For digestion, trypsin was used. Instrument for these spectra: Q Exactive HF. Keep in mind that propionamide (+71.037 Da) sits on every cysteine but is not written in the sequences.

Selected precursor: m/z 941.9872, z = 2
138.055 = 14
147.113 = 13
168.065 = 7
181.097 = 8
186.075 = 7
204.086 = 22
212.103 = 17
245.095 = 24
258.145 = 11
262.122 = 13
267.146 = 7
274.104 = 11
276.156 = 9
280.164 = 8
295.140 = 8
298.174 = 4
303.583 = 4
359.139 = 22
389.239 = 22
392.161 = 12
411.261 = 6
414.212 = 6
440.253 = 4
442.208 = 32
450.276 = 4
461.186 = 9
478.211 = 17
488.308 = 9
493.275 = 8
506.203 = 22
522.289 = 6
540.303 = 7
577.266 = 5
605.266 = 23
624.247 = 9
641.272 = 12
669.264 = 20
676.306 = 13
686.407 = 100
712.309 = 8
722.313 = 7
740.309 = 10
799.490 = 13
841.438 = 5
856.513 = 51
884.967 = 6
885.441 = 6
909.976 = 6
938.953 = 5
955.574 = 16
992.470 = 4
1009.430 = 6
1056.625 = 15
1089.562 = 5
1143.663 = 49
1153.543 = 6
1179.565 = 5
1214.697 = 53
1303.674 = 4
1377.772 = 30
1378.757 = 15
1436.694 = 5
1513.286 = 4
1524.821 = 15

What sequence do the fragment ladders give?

At charge 2+, a precursor m/z of 941.9872 gives a neutral mass of 1881.960 Da.

y series, C-terminal residue first, counted from water plus a proton (19.018):
y1 147.113: +128.095 = K
y2 276.156: +129.043 = E
y3 389.239: +113.083 = L/I
y4 488.308: +99.069 = V
y6 686.407: +198.099 = possibly P + T
y7 799.490: +113.083 = L/I
y8 856.513: +57.023 = G
y9 955.574: +99.061 = V
y10 1056.625: +101.051 = T
y11 1143.663: +87.038 = S
y12 1214.697: +71.034 = A
y13 1377.772: +163.075 = Y
y14 1524.821: +147.049 = F
From: last y ion; to: whole peptide (MH+); difference: 358.15 = a stretch of undetermined residues

b ions: N-terminus first, starting mass one proton (1.007):
b? 212.103: +211.096 = possibly N + P
b? 359.139: +147.036 = M(+15.99)
b? 506.203: +147.064 = F
b? 669.264: +163.061 = Y
b? 740.309: +71.045 = A

Result: [gap 211.096]M(+15.99)FYASTVGL[gap 198.099]VLEK, incomplete where a mass is shown. L = Leu or Ile.

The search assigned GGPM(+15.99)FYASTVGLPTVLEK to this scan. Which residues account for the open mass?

211.096 Da is GGP, whose residues add up to 211.096.
198.099 Da is PT, whose residues add up to 198.100.
Whole peptide: calculated 1881.955 Da, measured 1881.960.

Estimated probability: 99%
Ion assignments:
686.407: y6
1214.697: y12
856.513: y8
1143.663: y11
442.208: b5-CH4SO
1377.772: y13
245.095: int. PM(+15.99)
506.203: b5
359.139: b4
389.239: y3
669.264: b6
478.211: a5
212.103: b3
955.574: y9
1524.821: y14
1056.625: y10
676.306: b7-CH4SO
147.113: y1
799.490: y7
641.272: a6
392.161: int. PM(+15.99)F
258.145: y2-H2O
740.309: b7
276.156: y2
488.308: y4
295.140: b4-CH4SO
280.164: int. PTV-H2O
712.309: a7
540.303: int. PTVLE
411.261: int. LPTV
884.967: y16++
1009.430: b10-H2O
1179.565: b12-H2O
298.174: int. PTV